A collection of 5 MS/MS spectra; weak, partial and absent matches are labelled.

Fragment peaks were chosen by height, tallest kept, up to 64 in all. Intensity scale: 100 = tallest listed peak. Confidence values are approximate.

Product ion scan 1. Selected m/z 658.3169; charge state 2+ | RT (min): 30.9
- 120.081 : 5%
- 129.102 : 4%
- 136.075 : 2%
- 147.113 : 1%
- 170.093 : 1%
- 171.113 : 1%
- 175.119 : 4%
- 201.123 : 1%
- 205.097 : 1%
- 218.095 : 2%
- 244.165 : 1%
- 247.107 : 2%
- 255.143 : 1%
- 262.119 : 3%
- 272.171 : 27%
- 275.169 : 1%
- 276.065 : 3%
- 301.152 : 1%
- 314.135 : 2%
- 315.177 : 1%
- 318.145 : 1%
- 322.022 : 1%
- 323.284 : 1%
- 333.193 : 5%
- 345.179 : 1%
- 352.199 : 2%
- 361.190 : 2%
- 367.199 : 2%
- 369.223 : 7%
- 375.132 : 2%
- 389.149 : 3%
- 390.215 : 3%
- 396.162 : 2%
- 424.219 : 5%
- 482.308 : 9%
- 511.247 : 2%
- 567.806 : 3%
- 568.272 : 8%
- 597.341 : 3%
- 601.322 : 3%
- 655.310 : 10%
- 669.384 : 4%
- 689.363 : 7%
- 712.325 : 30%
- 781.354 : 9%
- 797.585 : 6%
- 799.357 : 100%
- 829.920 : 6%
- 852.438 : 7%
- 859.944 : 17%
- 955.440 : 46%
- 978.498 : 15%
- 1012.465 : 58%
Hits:
1. GVFGGVSGSGSGGYK (0.99)
Chemical formula: C57H86N16O20; Calculated mass: 1314.6204 Da; Bond coverage: 10 of 14
Ions assigned:
imm(F) 120.081
a2 129.102
imm(Y) 136.075
y1 147.113
internal FG 205.097
internal FGG 262.119
internal GGVS 301.152
a4 333.193
b4 361.190
y3 367.199
y4 424.219
y5 511.247
y6 568.272
y7 655.310
y8 712.325
y9-H2O 781.354
y9 799.357
y11 955.440
y12 1012.465

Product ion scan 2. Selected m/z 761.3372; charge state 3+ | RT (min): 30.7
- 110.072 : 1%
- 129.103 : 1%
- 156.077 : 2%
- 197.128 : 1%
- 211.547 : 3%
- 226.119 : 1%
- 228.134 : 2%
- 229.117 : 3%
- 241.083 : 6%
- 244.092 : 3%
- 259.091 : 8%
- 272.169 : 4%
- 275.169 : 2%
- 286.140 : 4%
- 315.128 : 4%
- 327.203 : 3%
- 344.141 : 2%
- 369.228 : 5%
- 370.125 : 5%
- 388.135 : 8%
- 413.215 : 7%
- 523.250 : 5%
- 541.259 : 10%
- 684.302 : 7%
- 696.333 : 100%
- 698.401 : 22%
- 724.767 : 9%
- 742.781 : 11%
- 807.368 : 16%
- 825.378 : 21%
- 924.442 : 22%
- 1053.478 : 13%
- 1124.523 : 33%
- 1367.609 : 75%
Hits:
1. ADVEEEEIGGEAEVEPADKEH (0.90)
Chemical formula: C94H144N24O42; Calculated mass: 2280.9870 Da; Bond coverage: 9 of 20; Protein's organism: Bos taurus
Ions assigned:
imm(H) 110.072
y1 156.077
internal IGG 228.134
internal VE 229.117
internal EE-H2O 241.083
internal GGE 244.092
internal EE 259.091
b3 286.140
internal GGEA 315.128
internal EEE-H2O 370.125
internal EEE 388.135
y3 413.215
internal PADKE 541.259
y13++ 684.302
y6 696.333
y7-H2O 807.368
y7 825.378
y8 924.442
y9 1053.478
y10 1124.523
y13 1367.609

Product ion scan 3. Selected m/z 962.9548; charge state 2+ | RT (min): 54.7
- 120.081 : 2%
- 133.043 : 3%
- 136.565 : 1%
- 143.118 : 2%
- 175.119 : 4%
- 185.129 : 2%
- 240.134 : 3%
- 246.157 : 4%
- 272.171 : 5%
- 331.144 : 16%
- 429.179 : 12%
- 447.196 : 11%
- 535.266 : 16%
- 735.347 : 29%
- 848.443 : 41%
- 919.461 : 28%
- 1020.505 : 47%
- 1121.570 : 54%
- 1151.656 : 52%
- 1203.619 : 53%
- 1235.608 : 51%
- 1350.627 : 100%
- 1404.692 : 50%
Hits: no peptide assigned

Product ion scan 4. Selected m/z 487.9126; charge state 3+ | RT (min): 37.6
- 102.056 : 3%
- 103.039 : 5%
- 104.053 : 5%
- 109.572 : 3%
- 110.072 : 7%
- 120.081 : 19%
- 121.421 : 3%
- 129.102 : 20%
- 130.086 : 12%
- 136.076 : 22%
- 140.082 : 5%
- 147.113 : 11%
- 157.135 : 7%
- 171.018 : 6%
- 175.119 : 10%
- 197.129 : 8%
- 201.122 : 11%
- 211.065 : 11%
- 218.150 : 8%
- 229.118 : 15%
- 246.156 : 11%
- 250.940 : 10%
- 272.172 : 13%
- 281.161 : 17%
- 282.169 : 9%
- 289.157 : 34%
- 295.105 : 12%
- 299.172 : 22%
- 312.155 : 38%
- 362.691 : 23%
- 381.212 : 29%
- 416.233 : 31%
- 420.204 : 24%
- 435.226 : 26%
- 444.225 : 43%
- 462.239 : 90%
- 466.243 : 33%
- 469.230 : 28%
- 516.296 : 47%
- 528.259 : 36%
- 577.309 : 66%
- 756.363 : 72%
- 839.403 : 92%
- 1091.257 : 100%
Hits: no peptide assigned

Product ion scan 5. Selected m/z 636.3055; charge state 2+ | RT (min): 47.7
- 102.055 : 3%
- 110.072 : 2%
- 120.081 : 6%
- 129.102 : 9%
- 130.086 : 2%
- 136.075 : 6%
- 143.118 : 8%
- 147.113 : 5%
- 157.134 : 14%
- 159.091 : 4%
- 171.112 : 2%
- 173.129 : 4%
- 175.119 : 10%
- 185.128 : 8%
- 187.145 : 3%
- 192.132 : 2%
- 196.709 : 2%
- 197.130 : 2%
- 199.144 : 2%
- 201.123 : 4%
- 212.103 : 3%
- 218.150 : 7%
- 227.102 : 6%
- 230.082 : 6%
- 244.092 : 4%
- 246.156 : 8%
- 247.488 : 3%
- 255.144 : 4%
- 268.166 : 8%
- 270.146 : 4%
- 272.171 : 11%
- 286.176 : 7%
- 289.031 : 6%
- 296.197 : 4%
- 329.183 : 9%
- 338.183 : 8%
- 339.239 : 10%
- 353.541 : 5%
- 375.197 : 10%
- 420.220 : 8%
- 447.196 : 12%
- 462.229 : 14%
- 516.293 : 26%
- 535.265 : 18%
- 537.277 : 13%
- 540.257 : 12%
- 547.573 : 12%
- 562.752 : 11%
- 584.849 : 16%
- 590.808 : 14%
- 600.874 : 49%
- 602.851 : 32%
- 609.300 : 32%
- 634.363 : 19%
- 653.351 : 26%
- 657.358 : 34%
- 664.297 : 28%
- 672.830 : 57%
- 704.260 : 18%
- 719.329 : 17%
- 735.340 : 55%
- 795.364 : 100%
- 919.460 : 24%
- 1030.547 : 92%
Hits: no reliable match

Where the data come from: The origin of the sample is Bos taurus. Proteins were digested with trypsin. Which instrument? Q Exactive HF.